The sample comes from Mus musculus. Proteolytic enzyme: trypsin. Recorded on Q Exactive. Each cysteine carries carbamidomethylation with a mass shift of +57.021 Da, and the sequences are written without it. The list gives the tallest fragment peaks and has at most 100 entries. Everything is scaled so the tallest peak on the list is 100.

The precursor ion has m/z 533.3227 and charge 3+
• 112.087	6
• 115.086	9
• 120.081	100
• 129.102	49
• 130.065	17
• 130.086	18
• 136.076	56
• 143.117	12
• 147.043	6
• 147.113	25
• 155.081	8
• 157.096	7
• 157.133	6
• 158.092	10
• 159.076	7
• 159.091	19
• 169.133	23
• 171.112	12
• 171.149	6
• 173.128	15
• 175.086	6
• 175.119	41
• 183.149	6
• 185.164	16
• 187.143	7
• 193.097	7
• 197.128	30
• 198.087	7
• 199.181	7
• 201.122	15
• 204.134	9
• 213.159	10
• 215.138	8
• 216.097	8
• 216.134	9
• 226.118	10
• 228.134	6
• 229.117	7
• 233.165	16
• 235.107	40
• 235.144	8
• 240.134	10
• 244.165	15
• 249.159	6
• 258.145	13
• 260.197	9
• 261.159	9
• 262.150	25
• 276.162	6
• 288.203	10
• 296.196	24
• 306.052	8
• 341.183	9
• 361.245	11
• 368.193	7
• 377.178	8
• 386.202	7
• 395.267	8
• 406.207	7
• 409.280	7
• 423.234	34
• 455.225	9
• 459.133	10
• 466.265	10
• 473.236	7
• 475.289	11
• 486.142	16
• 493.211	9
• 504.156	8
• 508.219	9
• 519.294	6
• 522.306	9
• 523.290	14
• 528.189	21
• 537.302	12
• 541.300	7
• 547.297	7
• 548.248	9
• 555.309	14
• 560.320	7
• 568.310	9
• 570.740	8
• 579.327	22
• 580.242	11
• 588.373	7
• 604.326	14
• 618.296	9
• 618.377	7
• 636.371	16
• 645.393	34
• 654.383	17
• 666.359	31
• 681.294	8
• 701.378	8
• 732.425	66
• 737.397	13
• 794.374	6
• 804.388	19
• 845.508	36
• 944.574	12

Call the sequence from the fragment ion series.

The neutral mass is 1596.946 Da for the 3+ precursor at m/z 533.3227.

y series (read from the C-terminus; start 19.018, water plus a proton):
y1 147.113: +128.095 = K
y2 260.197: +113.084 = L/I
y3 361.245: +101.048 = T
y4 475.289: +114.044 = N
y5 588.373: +113.084 = L/I
y6 645.393: +57.020 = G
y7 732.425: +87.032 = S
y8 845.508: +113.083 = L/I
y9 944.574: +99.066 = V
The whole peptide (MH+) lies 653.38 above the last y ion, matching a gap, not read here

The b series goes from the N-terminus, and its starting value is a proton (1.007):
b2 171.112: +170.105 = a gap consistent with A + V, or G + L/I
b3 258.145: +87.033 = S
b(n) 555.309: +297.164 = a gap, not read here
b(n) 654.383: +99.074 = V

These singly charged ions give only part of the sequence: (170.105 Da)S(297.164 Da)VVLSGLNTLK. Any L could be I.

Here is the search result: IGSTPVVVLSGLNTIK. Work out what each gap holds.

IG accounts for the 170.105 gap (calc. 170.106).
TPV accounts for the 297.164 gap (calc. 297.169).
Total: 1596.945 Da calculated, 1596.946 Da from the precursor.

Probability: 0.99
Peak identities: 129.10 = y1-H2O; 130.09 = y1-NH3; 143.12 = a2; 147.11 = y1; 171.11 = b2; 240.13 = b3-H2O; 258.15 = b3; 260.20 = y2; 296.20 = PVV internal; 341.18 = b4-H2O; 361.25 = y3; 386.20 = GLNT internal; 395.27 = PVVV internal; 475.29 = y4; 537.30 = b6-H2O; 555.31 = b6; 588.37 = y5; 636.37 = b7-H2O; 645.39 = y6; 654.38 = b7; 732.43 = y7; 845.51 = y8; 944.57 = y9